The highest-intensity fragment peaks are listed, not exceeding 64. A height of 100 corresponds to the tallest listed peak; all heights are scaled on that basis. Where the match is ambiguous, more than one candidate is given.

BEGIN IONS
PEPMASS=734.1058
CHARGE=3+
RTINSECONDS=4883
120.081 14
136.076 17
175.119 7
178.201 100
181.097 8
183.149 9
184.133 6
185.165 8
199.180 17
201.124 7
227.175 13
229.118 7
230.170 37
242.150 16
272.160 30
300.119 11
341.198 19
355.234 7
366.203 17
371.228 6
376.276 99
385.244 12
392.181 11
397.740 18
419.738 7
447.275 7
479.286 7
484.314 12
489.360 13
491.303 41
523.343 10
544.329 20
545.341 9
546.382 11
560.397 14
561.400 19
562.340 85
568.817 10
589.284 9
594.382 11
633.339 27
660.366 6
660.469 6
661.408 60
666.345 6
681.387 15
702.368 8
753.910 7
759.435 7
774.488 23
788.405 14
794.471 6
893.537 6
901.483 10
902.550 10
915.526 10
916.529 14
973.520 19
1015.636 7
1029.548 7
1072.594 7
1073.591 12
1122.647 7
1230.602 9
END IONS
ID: TGIIVTTSEAVLLQLVADK[+229.1629] (almost certain, 99%)
Chemical formula: C96[13C]4H175N22[15N]O31
Intensity explained: 43%
Backbone bonds with an ion: 12 of 18
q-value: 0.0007
Source protein: Isochorismatase domain-containing protein 1 (Isoc1, Q91V64)
Residues: 254-272
Precursor neutral mass: 2199.296 Da
Order not shown by the fragments: T1-I3, T6-A10
Matched peaks:
mz,ion
230.170,tag ion
272.160,b3
355.234,internal-LLQ
376.276,y1
385.244,b4
484.314,b5
491.303,y2
544.329,y3-H2O
562.340,y3
661.408,y4
774.488,y5
902.550,y6
973.520,b10
1015.636,y7
1072.594,b11

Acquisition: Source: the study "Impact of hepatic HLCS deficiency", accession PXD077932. The sample originates from Mus musculus. The sample: run type: fraction series; material: liver; genotype: Hlcs floxed; time: 24 h fasted; tmt mix: eGFP-injected control and iCre-injected Hlcs liver knockout; fraction: 8. Digest: trypsin. Recorded with HCD fragmentation (instrument: Orbitrap Fusion Lumos).